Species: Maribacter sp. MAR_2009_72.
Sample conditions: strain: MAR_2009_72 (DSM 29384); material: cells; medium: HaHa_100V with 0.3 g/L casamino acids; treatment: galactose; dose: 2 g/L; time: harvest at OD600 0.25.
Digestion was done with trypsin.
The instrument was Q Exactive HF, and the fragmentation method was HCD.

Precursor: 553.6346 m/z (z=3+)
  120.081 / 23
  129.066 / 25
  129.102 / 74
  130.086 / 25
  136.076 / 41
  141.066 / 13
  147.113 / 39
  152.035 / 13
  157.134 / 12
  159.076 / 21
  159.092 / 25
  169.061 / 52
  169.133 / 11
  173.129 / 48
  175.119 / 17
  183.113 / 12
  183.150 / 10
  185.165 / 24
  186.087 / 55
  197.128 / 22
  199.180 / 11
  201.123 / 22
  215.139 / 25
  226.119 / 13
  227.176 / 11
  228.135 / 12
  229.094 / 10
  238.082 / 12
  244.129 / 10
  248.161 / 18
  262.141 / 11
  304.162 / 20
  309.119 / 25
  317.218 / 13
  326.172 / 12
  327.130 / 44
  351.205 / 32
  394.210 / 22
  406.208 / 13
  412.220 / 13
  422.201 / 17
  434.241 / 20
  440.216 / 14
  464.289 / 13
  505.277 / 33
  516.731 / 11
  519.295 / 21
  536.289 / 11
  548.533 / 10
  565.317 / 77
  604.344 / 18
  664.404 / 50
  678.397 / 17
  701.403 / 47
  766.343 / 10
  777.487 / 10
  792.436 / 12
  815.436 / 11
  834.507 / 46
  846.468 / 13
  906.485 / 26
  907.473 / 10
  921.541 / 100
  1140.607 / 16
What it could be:
1. LNKYPLDNPVAWTK [very strong]
Chemical formula: C78H119N19O21
Theoretical neutral mass: 1657.8828 Da
Precursor error: -0.5 ppm
Share of listed intensity explained: 34%
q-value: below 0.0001
Residues the ladder does not order: L1-N2, K3-Y4, P5-D7
Peak annotations: 147.11 -> y1, 248.16 -> y2, 434.24 -> y3, 505.28 -> y4, 604.34 -> y5, 701.40 -> y6, 351.21 -> y6^2, 815.44 -> y7, 1140.61 -> y10, 228.14 -> b2, 519.30 -> b4, 129.10 -> y1-H2O, 130.09 -> y1-NH3, 326.17 -> int(PLD), 327.13 -> int(DNP), 406.21 -> int(NKY), 440.22 -> int(PLDN), 136.08 -> imm(Y), 159.09 -> imm(W)
Probably mixed in: GQSGLVTFGIK, 2+, precursor 553.81. Ions: 186.09 -> b2, 317.22 -> y3, 464.29 -> y4, 664.40 -> y6, 777.49 -> y7, 834.51 -> y8, 921.54 -> y9